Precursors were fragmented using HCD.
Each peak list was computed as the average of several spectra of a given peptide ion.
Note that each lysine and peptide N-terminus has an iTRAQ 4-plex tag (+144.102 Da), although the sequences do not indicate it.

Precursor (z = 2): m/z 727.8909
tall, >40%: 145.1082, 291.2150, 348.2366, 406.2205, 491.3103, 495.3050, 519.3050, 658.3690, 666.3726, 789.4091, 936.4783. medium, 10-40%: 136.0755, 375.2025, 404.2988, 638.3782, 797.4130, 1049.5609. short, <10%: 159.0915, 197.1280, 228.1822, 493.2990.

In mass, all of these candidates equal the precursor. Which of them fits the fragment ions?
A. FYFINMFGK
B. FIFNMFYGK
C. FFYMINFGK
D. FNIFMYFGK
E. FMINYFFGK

(D)
Counting the matched b and y ions gives 3 for A, 6 for B, 3 for C, 11 for D and 3 for E.

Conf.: 0.99
Annotated peaks: y3 (495.3050) | y4 (658.3690) | b2 (406.2205) | b3 (519.3050) | y6 (936.4783) | y2 (348.2366) | y1 (291.2150) | y5 (789.4091) | a3 (491.3103) | b4 (666.3726) | tag ion (145.1082) | b5 (797.4130) | a4 (638.3782) | imm Y (136.0755) | y7 (1049.5609) | int(NIF) (375.2025)